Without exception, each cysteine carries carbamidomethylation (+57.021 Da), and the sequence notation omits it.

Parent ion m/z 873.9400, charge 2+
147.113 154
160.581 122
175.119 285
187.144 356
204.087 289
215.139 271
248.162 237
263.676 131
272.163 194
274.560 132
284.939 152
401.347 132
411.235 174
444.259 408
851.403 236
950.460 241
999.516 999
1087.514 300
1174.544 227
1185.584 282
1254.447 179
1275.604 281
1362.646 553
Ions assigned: y1 175.119 | y4 444.259 | y7 851.403 | y8 950.460 | y9 1087.514 | y10 1174.544 | y11 1275.604 | y12 1362.646 | b3 272.163 | internal-IT-28 187.144 | internal-IT 215.139
Hits:
#1 GITISTSHVEYDTPAR (99%)
PTMs: none
Molecular formula: C75H119N21O27
Calculated mass: 1745.8584 Da
Precursor mass error: +4.0 ppm
Intensity explained: 53%
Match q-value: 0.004
Order not shown by the fragments: G1-T3, E10-D12, T13-A15

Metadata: The proteins had been digested by trypsin. Run on Orbitrap Fusion Lumos.